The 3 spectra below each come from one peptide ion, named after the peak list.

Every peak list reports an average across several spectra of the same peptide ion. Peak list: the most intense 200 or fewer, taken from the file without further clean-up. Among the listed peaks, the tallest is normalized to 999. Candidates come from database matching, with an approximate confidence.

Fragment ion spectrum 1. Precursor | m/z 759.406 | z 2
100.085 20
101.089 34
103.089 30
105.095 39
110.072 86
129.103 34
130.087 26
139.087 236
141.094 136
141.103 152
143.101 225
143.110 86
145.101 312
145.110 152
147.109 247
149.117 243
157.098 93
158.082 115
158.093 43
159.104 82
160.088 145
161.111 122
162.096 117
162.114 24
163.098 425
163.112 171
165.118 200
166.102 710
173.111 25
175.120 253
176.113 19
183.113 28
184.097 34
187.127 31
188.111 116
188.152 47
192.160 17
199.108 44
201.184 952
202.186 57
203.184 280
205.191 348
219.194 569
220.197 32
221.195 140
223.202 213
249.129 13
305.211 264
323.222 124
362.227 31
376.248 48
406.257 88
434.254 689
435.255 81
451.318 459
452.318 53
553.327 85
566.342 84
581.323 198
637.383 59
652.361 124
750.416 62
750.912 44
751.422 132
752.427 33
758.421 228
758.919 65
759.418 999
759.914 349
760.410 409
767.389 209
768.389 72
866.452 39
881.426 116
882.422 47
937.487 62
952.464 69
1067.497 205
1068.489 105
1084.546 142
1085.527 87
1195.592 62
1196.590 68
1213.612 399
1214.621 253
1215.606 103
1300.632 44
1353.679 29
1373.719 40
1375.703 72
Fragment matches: 305.21 whole tag | 406.26 a1 | 434.25 b1 | 435.26 b1 isotope | 451.32 y1 | 452.32 y1 isotope | 553.33 a2 | 566.34 y2 | 581.32 b2 | 637.38 y3 | 652.36 b3 | 751.42 y4 | 752.43 y4 isotope | 767.39 b4 | 768.39 b4 isotope | 866.45 y5 | 881.43 b5 | 882.42 b5 isotope | 937.49 y6 | 952.46 b6 | 1067.50 b7 | 1068.49 b7 isotope | 1084.55 y7
Candidate peptides:
* (itraq8)-EFADNADK(itraq8) (secure)

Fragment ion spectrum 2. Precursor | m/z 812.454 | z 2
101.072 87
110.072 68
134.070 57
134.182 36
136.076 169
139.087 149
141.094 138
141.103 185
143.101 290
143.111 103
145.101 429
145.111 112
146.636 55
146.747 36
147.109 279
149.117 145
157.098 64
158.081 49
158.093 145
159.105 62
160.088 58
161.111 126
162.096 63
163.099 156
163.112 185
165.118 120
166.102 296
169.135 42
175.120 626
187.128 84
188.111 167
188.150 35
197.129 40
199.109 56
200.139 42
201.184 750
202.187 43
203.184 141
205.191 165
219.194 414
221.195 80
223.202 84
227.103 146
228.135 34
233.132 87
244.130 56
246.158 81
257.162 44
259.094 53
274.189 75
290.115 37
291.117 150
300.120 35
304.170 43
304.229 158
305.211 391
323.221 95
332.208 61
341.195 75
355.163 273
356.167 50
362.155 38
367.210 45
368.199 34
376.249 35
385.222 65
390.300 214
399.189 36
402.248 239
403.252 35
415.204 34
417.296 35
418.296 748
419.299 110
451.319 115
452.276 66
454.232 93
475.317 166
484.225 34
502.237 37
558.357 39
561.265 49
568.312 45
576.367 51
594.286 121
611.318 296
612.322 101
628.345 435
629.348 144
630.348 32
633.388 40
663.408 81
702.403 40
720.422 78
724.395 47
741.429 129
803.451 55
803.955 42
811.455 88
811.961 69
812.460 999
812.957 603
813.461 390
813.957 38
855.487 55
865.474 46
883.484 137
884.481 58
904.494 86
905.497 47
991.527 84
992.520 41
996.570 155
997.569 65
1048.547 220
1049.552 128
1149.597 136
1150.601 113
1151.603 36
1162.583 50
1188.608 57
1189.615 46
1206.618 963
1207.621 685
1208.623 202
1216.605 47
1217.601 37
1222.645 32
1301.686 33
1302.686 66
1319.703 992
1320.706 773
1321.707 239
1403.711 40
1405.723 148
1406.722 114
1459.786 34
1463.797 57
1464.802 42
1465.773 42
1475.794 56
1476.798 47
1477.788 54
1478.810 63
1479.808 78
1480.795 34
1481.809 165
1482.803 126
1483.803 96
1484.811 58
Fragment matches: 101.07 immonium Q | 136.08 immonium Y | 158.09 y1-NH3 | 175.12 y1 | 257.16 y2-NH3 | 274.19 y2 | 305.21 whole tag | 355.16 int(PEQ) | 356.17 int(PEQ) isotope | 385.22 y3-NH3 | 390.30 a1 | 402.25 y3 | 403.25 y3 isotope | 418.30 b1 | 419.30 b1 isotope | 454.23 int(PEQV) | 475.32 b2 | 558.36 b3-H2O | 576.37 b3 | 611.32 y5-NH3 | 612.32 y5-NH3 isotope | 628.35 y5 | 629.35 y5 isotope | 630.35 y5 2nd isotope | 633.39 b4 | 720.42 b5 | 724.40 y6-NH3 | 741.43 y6 | 803.45 prec-H2O 2+ | 803.96 prec-H2O 2+ isotope | 812.46 prec 2+ | 812.96 prec 2+ isotope | 813.46 prec 2+ 2nd isotope | 813.96 prec 2+ 3rd isotope | 855.49 a6 | 865.47 b6-H2O | 883.48 b6 | 884.48 b6 isotope | 904.49 y7 | 905.50 y7 isotope | 991.53 y8 | 992.52 y8 isotope | 996.57 b7 | 997.57 b7 isotope | 1048.55 y9 | 1049.55 y9 isotope | 1149.60 y10 | 1150.60 y10 isotope | 1151.60 y10 2nd isotope | 1188.61 y11-H2O | 1189.62 y11-H2O isotope | 1206.62 y11 | 1207.62 y11 isotope | 1208.62 y11 2nd isotope
Candidate peptides:
* (itraq8)-IGTGSYLPEQVR (secure)

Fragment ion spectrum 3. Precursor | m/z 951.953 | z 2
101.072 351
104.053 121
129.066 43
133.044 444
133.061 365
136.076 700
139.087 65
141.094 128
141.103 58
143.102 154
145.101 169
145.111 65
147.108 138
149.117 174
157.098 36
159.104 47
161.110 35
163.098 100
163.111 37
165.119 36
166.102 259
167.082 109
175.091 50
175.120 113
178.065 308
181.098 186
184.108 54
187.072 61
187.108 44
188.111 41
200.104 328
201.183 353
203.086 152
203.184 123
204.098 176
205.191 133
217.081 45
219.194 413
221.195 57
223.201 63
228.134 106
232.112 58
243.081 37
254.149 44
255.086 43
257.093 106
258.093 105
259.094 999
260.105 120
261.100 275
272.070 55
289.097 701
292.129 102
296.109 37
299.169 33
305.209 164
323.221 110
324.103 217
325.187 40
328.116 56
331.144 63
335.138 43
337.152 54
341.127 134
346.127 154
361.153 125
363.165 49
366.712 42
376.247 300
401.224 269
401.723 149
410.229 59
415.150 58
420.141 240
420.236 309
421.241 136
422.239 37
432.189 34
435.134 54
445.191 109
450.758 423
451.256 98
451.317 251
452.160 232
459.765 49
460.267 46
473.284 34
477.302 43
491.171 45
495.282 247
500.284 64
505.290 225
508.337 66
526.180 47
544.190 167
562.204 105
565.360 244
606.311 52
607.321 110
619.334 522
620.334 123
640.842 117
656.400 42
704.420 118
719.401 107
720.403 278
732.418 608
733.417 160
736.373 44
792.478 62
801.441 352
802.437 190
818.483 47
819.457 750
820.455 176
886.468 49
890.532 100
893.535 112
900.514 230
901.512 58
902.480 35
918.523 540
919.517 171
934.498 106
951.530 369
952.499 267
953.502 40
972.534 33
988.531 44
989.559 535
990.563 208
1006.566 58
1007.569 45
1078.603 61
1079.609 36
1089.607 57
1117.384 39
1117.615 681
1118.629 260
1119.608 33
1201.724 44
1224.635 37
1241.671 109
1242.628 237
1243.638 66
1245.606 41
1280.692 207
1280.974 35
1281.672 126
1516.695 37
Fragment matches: 101.07 immonium Q | 104.05 immonium M | 133.04 immonium C(cam) | 133.06 y1 | 136.08 immonium Y | 187.07 y2-NH3 | 204.10 y2 | 299.17 int(VAQ) | 305.21 whole tag | 331.14 int(QMA) | 335.14 y3 | 363.17 int(AQY) | 376.25 b1 | 420.14 int(C(cam)QM) | 445.19 y4-H2O | 452.16 int(QYC(cam)) | 477.30 a2 | 491.17 int(C(cam)QMA) | 505.29 b2 | 619.33 b3 | 620.33 b3 isotope | 704.42 a4 | 732.42 b4 | 733.42 b4 isotope | 801.44 b5-H2O | 802.44 b5-H2O isotope | 819.46 b5 | 820.46 b5 isotope | 890.53 a6 | 900.51 b6-H2O | 901.51 b6-H2O isotope | 918.52 b6 | 919.52 b6 isotope | 972.53 b7-NH3 | 989.56 b7 | 990.56 b7 isotope | 1117.62 b8 | 1118.63 b8 isotope | 1280.69 b9
Candidate peptides:
* (itraq8)-AENISVAQYC(cam)QMAN (secure)

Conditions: Source species: Escherichia coli. Fragmentation was carried out by HCD.